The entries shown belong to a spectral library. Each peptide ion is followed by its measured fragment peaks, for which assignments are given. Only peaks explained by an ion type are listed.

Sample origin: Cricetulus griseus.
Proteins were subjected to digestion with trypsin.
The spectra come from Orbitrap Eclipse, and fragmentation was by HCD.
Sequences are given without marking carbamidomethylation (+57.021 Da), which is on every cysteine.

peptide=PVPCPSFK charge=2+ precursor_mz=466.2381
```text
120.080 / 0.44 = imm F
129.102 / 0.49 = y1-H2O+
130.086 / 0.13 = y1-NH3+
147.112 / 0.31 = y1+
169.133 / 0.97 = a2+
197.128 / 0.34 = b2+
368.178 / 0.34 = y6++
460.255 / 0.07 = y4-H2O+
478.267 / 0.39 = y4+
638.298 / 0.07 = b6+
735.347 / 1.00 = y6+
```
Confidence: fairly confident, 90%